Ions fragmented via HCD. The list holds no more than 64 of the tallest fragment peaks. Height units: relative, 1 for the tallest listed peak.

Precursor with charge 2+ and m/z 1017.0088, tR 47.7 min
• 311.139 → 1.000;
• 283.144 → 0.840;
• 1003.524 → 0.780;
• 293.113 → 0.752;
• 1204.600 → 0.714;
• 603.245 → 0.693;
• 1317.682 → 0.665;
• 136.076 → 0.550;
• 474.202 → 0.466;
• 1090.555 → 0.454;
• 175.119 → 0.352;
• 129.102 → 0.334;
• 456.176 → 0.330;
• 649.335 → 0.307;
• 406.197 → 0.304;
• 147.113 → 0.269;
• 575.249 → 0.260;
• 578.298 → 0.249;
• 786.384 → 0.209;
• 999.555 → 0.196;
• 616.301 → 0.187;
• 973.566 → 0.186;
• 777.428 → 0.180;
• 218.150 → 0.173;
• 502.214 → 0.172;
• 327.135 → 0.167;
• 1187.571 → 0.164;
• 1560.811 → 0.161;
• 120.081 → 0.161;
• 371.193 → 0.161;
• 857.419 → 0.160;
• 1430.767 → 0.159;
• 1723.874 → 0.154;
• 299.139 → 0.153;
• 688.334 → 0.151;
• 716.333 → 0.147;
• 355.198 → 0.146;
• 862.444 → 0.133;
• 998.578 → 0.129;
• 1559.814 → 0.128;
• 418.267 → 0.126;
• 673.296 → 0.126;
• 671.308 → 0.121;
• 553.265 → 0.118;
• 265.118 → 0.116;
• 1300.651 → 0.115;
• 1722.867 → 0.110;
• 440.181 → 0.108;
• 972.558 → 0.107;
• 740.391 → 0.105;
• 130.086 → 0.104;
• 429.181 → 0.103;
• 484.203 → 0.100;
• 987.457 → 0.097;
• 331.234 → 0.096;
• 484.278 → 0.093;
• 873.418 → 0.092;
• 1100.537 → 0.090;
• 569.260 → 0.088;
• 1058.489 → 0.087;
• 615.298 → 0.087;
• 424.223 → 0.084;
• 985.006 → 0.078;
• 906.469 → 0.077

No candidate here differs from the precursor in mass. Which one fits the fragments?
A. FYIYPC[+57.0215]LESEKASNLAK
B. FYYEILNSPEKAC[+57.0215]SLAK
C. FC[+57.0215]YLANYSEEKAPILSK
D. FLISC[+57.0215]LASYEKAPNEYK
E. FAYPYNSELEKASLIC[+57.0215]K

B, namely FYYEILNSPEKAC[+57.0215]SLAK.

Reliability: 99%
Fragment matches: 311.139 b2 | 283.144 a2 | 1003.524 y9 | 293.113 internal YE | 1204.600 y11 | 603.245 b4 | 1317.682 y12 | 136.076 immonium Y | 474.202 b3 | 1090.555 y10 | 129.102 y1-H2O | 456.176 internal YYE | 649.335 y6 | 406.197 internal YEI | 147.113 y1 | 575.249 a4 | 578.298 y5 | 777.428 y7 | 218.150 y2 | 327.135 internal YY | 1187.571 y11-NH3 | 1560.811 y14 M+1 | 120.081 immonium F | 1430.767 y13 | 1723.874 y15 M+1 | 299.139 internal YY-CO | 688.334 a5 | 716.333 b5 | 355.198 internal PEK | 1559.814 y14 | 418.267 y4 | 673.296 internal PEKAC[+57.0215]S | 265.118 internal YE-CO | 1300.651 y12-NH3 | 1722.867 y15 | 130.086 y1-NH3 | 331.234 y3 | 569.260 internal YYEI | 906.469 y8